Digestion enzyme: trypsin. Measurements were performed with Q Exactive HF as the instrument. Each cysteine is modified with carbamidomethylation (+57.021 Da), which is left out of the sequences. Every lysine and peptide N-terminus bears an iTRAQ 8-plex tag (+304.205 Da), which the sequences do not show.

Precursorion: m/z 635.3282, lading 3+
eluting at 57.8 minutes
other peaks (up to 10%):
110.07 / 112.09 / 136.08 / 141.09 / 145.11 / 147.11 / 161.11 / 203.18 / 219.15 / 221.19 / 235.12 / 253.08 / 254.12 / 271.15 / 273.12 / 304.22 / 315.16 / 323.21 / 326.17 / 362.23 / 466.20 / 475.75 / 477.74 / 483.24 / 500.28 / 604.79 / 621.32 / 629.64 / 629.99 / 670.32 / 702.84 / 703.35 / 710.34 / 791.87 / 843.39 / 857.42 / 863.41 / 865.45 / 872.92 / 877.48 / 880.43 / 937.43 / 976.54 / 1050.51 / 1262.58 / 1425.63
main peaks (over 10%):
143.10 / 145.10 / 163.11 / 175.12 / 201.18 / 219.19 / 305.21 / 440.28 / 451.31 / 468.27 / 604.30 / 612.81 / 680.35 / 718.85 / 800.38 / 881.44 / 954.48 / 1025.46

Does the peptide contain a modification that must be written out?
Modifications to report: none.

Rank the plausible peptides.
YPDNRPHGYPLDR (prob. 0.99)

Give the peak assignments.
110.07 -> immonium H; 112.09 -> immonium R-NH3; 136.08 -> immonium Y; 175.12 -> y1; 235.12 -> int. PH; 271.15 -> int. NR; 273.12 -> y2-NH3; 305.21 -> whole tag; 326.17 -> int. PLD; 440.28 -> a1; 468.27 -> b1; 475.75 -> b5++; 477.74 -> y8++; 500.28 -> y4; 604.30 -> y10-NH3++; 612.81 -> y10++; 621.32 -> b8++; 629.64 -> precursor-NH3+++; 670.32 -> y11++; 680.35 -> b3; 702.84 -> b9++; 710.34 -> y12-NH3++; 718.85 -> y12++; 857.42 -> y7; 937.43 -> y8-NH3; 954.48 -> y8

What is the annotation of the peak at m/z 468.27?
The peak at m/z 468.27 belongs to b1, i.e. the first residue (Y), charge 1+.

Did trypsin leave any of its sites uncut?
No.

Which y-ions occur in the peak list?
y1, y4, y7, y8, y10, y11 and y12.

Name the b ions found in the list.
b1, b3, b5, b8 and b9.